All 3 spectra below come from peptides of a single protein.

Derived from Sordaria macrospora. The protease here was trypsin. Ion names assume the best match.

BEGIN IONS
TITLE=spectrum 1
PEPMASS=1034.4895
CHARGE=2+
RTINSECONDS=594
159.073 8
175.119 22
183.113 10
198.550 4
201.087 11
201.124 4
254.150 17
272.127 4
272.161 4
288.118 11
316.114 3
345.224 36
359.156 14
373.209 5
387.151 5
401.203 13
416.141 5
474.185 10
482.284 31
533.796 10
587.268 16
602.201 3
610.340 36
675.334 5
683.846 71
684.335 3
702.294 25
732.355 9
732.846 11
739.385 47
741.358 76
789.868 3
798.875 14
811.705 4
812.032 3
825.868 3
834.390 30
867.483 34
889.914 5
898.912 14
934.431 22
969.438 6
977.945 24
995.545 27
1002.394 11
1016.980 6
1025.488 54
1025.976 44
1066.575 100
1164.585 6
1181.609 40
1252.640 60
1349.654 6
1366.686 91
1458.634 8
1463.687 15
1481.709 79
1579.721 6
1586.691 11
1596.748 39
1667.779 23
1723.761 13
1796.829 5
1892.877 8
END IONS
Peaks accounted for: y1 +R (175.119), y3 +GI (345.224), y4 +H (482.284), y5 +Q (610.340), y6 +E (739.385), y7 +K (867.483), y8 +Q (995.545), y9 +A (1066.575), y9++ (533.796), y10 +D (1181.609), y11 +A (1252.640), y12 +N (1366.686), y12++ (683.846), y13 +N(+0.98) (1481.709), y13++ (741.358), y14 +D (1596.748), y14++ (798.875), y15 +A (1667.779), y15++ (834.390), y16 +E (1796.829), y16++ (898.912), y17++ +A (934.431), y18++ +S (977.945), b2 +IS (201.124), b3 +A (272.161), b4 +E (401.203), b6 +AD (587.268), b7 +N(+0.98) (702.294), b10 +NAD (1002.394), b14 (1458.634), b15 +Q (1586.691), b16 +H (1723.761), y10-NH3 (1164.585), y12-NH3 (1349.654), y12-NH3++ (675.334), y13-H2O (1463.687), y13-H2O++ (732.355), y13-NH3++ (732.846), y14-NH3 (1579.721), y14-H2O++ (789.868), y16-H2O++ (889.914), y18-NH3++ (969.438), b2-H2O (183.113), b3-H2O (254.150), a4 (373.209), parent-H2O++ (1025.488), parent-NH3++ (1025.976), int(AE) (201.087), int(AEA) (272.127), int(SAE) (288.118), int(EAD) (316.114), int(SAEA) (359.156), int(AEAD) (387.151), int(ADN(+0.98)N) (416.141)
Ranked matches:
* ISAEADN(+0.98)NADAQKEQHGIR (prob. 0.99)

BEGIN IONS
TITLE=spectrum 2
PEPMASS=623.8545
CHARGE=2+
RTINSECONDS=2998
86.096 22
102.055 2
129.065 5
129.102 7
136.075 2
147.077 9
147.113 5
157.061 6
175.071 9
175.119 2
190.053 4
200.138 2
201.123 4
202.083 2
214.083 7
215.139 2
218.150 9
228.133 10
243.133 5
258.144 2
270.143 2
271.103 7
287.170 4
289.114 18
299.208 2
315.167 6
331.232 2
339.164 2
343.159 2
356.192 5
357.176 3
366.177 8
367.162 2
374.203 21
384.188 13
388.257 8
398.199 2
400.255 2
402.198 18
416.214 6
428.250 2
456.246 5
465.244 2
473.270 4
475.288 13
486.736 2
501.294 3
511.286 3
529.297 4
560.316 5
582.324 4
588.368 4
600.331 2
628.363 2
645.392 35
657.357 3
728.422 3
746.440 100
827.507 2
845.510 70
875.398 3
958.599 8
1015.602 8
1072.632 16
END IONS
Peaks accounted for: y1 +K (147.113), y2 +A (218.150), y3 +L (331.232), y4 +G (388.257), y5 +S (475.288), y6 +L (588.368), y7 +G (645.392), y8 +T (746.440), y9 +V (845.510), y10 +L (958.599), y11 +G (1015.602), y12 +G (1072.632), b2 +SS (175.071), b4 +GG (289.114), b5 +L (402.198), y1-H2O (129.102), y2-H2O (200.138), y2-NH3 (201.123), y7-NH3 (628.363), y8-H2O (728.422), y9-H2O (827.507), b2-H2O (157.061), b3-H2O (214.083), b4-H2O (271.103), b5-H2O (384.188), a2 (147.077), a5 (374.203), int(SGG) (202.083), int(GGL) (228.133), int(VTG) (258.144), int(SGGL) (315.167), L/I immonium (86.096)
Ranked matches:
* SSGGLVTGLSGLAK (prob. 0.99)

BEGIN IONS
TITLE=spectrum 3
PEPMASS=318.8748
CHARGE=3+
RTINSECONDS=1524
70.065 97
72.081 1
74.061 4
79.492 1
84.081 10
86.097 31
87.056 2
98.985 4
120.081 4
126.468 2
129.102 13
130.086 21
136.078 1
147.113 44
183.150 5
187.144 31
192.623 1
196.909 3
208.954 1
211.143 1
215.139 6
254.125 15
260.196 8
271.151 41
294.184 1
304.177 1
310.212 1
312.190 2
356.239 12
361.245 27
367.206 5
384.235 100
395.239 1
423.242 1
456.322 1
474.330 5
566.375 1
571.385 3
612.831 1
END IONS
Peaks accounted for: y1 +K (147.113), y1++ (74.061), y2 +I (260.196), y3 +T (361.245), y4 +I (474.330), y5 +P (571.385), b2 +NR (271.151), b2++ (136.078), b3 +L (384.235), b3++ (192.623), y1-H2O (129.102), y1-NH3 (130.086), y4-H2O (456.322), b2-NH3 (254.125), b3-NH3 (367.206), a1 (87.056), a3 (356.239), int(LP-CO) (183.150), int(IT-CO) (187.144), int(LP) (211.143), int(IT) (215.139), int(PIT-H2O) (294.184), int(PIT) (312.190), P immonium (70.065), K-NH3 immonium (84.081), L/I immonium (86.097)
Ranked matches:
* NRLPITIK (prob. 0.99)

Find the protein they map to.
Trehalose-6-phosphate synthase (SMACR_06043, A0A8S8ZHB7).

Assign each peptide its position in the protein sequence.
NRLPITIK (20-27), SSGGLVTGLSGLAK (39-52), ISAEADNNADAQKEQHGIR (478-496).

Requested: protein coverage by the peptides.
41 of 525 amino acid residues (8%).